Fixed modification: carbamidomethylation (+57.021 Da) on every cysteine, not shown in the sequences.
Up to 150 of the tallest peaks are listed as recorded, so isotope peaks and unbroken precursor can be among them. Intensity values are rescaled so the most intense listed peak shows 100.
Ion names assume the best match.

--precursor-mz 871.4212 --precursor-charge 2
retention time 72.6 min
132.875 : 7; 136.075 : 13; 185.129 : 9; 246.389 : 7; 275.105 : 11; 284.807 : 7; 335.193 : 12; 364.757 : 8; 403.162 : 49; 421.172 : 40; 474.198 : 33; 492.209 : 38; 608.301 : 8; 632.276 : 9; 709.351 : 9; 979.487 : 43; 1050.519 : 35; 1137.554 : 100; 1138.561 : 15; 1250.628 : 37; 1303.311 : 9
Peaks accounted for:
ion	m/z
y3 +STK	335.193
y5 +SW	608.301
y6 +T	709.351
y9 +GNV	979.487
y10 +A	1050.519
y11 +S	1137.554
y12 +I	1250.628
b3 +EYQ	421.172
b4 +A	492.209
b2-H2O	275.105
b3-H2O	403.162
b4-H2O	474.198
int AI	185.129
Imm-Y	136.075
y11 M+1	1138.561
Top hit: EYQAISAGNVTSWSTK
P(correct): 99%
Mods: none
Elemental formula: C76H116N20O27
Calculated monoisotopic mass: 1740.8319 Da
Error: -2.3 ppm
Intensity explained: 90%
Backbone bonds with an ion: 8 of 15
From protein: tRNA nuclease WapA (wapA, Q07833)
Protein positions: 529-544
Observed mass: 1740.828 Da

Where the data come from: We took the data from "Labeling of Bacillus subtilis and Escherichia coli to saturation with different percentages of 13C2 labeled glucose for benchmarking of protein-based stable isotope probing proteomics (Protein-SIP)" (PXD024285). The study covers Escherichia coli and Bacillus subtilis subsp. subtilis 6051-HGW. Enzymatic digestion was performed using trypsin. Which instrument and fragmentation? Q Exactive Plus and HCD.